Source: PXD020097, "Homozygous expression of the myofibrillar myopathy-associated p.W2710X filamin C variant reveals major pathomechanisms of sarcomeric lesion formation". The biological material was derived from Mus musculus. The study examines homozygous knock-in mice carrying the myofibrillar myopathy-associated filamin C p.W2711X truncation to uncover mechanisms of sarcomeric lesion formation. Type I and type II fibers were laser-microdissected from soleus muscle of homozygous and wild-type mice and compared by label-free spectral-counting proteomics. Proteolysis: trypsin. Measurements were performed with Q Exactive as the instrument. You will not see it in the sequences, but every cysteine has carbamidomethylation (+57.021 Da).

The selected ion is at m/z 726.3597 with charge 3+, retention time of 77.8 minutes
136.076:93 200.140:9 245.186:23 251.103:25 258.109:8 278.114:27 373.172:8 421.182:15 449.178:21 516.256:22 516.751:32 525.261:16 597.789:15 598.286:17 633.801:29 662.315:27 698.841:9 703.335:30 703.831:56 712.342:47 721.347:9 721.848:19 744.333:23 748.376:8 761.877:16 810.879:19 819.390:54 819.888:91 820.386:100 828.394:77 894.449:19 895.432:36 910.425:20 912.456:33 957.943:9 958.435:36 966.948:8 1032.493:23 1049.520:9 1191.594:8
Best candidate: QEAHFSLVHYAGTVDYNIL
Reliability: 0.90
PTMs: none
Elemental formula: C100H145N25O30
Mass error: -0.8 ppm
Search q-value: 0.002
Organism: Mus musculus
Peptide ends: one end was not made by the enzyme
Peak assignments:
ion	m/z
imm. Y	136.08
y2	245.19
b2	258.11
int YN	278.11
int GTVD	373.17
b4-NH3	449.18
b9-H2O++	516.26
b9-NH3++	516.75
b9++	525.26
b10-H2O++	597.79
b10-NH3++	598.29
b11-NH3++	633.80
b12-NH3++	662.32
b13-H2O++	712.34
b13++	721.35
b14-H2O++	761.88
b15-H2O++	819.39
b15-NH3++	819.89
b15-NH3++ isotope	820.39
b15++	828.39
y8	894.45
b8-NH3	895.43
b8	912.46
b17-H2O++	957.94
b17-NH3++	958.44
b17++	966.95
b9-NH3	1032.49
b9	1049.52